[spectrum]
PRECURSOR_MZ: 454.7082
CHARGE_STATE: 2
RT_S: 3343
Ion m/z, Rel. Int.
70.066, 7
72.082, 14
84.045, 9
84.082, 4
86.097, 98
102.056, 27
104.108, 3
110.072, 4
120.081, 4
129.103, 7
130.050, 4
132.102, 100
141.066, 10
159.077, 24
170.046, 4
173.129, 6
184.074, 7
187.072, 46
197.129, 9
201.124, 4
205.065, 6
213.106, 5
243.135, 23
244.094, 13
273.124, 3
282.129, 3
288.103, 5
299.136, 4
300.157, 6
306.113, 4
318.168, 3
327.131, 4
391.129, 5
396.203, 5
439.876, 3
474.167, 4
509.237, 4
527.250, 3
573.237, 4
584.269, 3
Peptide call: GEGM[Oxidation]TVGEL (0.99)
Modifications: oxidation on M4
Precursor error: +6.8 ppm
Explained intensity: 82%
Bond coverage: 5 of 8
Protein's organism: Homo sapiens
Fragment annotation: {"72.08": "immonium V", "84.05": "immonium E-H2O", "86.10": "immonium L/I", "102.06": "immonium E", "132.10": "y1", "159.08": "a2", "173.13": "int TV-CO", "187.07": "b2", "201.12": "int TV", "205.07": "int GM[Oxidation]", "243.14": "y2-H2O", "244.09": "b3", "288.10": "int GM[Oxidation]T-H2O", "300.16": "y3-H2O", "306.11": "int GM[Oxidation]T", "318.17": "y3", "327.13": "b4-CH4SO", "391.13": "b4", "474.17": "b5-H2O", "527.25": "b6-CH4SO", "573.24": "b6-H2O", "584.27": "b7-CH4SO"}

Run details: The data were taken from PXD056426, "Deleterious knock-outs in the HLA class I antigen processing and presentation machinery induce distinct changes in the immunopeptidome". Sampled organism(s): Homo sapiens. The sample: strain: HAP1; material: cultured cells; extract: HLA class I immunopeptides (W6/32 immunoprecipitation). There was no protease digestion in this experiment. Tandem mass spectra were obtained on Q Exactive HF by means of HCD fragmentation.